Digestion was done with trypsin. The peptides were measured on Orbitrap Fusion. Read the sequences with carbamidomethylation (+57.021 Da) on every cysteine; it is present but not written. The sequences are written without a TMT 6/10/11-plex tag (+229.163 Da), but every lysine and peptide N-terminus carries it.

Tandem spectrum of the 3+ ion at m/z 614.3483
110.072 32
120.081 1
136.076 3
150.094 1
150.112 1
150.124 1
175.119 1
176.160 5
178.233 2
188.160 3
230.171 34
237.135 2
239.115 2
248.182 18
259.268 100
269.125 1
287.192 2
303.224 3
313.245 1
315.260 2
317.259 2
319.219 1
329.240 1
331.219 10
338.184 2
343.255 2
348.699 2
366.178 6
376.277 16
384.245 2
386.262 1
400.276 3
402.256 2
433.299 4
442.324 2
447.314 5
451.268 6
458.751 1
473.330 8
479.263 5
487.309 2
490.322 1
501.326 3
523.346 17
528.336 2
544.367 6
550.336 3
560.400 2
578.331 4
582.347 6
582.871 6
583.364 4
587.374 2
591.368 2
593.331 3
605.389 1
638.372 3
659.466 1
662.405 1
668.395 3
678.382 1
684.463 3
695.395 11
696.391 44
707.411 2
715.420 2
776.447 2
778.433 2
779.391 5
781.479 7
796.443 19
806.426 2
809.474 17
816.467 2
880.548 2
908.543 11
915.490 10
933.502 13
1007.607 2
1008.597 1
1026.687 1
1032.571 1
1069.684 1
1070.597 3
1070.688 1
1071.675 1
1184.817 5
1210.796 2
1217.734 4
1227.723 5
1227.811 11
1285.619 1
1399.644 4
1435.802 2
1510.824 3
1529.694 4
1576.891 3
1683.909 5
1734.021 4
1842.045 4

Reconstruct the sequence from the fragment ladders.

Taking the precursor at m/z 614.3483 with its charge of 3+, we get a neutral mass of 1840.023 Da.

Here is the y series, read from the C-terminus and starting from water plus a proton (19.018):
y1 376.277: +357.259 = K(+229.16)
y2 523.346: +147.069 = F
y3 638.372: +115.026 = D
y4 695.395: +57.023 = G
y5 796.443: +101.048 = T
y6 933.502: +137.059 = H
y7 1032.571: +99.069 = V
y? 1510.824: +478.253 = an open gap
Between the last y ion and the whole peptide (MH+): 330.21 = T with the terminal +229.16

We read the b series from the N-terminus, starting from a proton (1.007):
b1 331.219: +330.212 = T with the terminal +229.16
b? 582.347: +251.128 = an open gap
b? 696.391: +114.044 = N
b? 809.474: +113.083 = L/I
b? 908.543: +99.069 = V

These steps get as far as T<gap 251.128>NLVHTGDFK, leaving the gaps open. L stands for leucine or isoleucine, which have the same mass.

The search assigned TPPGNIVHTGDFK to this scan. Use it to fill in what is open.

The gap of 251.128 is PPG, calculated 251.127.
Total: 1840.025 Da calculated, 1840.023 Da from the precursor.

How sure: secure, 99%
Marked peaks: 110.072 Imm-H, 120.081 Imm-F, 230.171 whole tag, 269.125 internal-PGN, 303.224 a1, 331.219 b1, 338.184 internal-VHT, 366.178 internal-PPGN, 376.277 y1, 400.276 a2, 451.268 internal-IVHT, 479.263 internal-PPGNI, 523.346 y2, 578.331 internal-PPGNIV, 582.347 b4, 593.331 b10-H2O++, 638.372 y3, 668.395 a5, 678.382 b5-H2O, 695.395 y4, 696.391 b5, 778.433 y5-H2O, 781.479 a6, 796.443 y5, 809.474 b6, 880.548 a7, 908.543 b7, 915.490 y6-H2O, 933.502 y6, 1032.571 y7, 1510.824 y12